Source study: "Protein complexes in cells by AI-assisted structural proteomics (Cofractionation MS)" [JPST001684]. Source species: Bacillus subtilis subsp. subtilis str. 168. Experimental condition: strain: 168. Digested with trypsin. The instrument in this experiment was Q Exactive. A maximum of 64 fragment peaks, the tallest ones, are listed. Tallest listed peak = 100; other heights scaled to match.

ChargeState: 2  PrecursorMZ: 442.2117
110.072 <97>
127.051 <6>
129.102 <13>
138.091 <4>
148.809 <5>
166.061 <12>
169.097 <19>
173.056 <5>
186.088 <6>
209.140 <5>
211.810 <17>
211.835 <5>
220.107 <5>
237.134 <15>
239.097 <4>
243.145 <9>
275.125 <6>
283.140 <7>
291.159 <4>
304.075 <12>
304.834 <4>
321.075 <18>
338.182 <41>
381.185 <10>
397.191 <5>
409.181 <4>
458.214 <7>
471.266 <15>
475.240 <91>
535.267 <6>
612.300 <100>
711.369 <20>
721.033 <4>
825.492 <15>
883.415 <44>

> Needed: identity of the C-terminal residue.
Arginine (R).

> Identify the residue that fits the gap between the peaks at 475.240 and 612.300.
The peaks are 137.060 apart, matching histidine (H) with residue mass 137.059.

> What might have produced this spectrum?
GDVHHYR - 95%

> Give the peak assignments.
y2 (338.182), y3 (475.240), y4 (612.300), y5 (711.369), b2 (173.056), b4 (409.181), y3-NH3 (458.214), a4 (381.185), p (883.415), int(VH-CO) (209.140), int(VH) (237.134), int(HH) (275.125), immonium H (110.072)

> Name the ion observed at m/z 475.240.
The peak at m/z 475.240 comes from y3, that is, the last 3 residues (HYR), charge 1+.

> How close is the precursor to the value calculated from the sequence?
Calculated m/z: 442.2121; error: -0.9 ppm.

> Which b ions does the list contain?
b2 and b4.

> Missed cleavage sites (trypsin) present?
No missed cleavages.